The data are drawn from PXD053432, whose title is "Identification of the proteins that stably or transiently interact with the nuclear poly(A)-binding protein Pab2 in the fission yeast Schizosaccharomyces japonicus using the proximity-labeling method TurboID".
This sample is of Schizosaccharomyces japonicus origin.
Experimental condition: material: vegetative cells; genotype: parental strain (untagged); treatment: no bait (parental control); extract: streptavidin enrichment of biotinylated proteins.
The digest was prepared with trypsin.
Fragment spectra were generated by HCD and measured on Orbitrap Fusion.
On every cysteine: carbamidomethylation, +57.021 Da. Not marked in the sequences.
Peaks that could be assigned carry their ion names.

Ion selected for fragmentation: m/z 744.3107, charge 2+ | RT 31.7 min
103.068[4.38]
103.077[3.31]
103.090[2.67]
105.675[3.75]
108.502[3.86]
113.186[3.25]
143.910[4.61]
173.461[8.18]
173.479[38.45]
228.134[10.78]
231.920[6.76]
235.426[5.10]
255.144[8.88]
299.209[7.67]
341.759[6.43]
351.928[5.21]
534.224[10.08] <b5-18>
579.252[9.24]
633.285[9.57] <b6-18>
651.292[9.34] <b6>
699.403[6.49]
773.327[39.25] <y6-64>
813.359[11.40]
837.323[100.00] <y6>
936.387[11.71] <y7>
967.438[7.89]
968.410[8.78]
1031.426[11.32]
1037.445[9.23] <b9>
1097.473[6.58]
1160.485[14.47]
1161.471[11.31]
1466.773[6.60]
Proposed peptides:
1. SDTFTVPCEEM(+15.99)R (90%)
PTMs: oxidation on M11; Formula: C60H94N16O24S2; Cleavages seen: 3 of 11; Protein match: Threonine aldolase (gly1, B6K2I0); Protein's organism: Schizosaccharomyces japonicus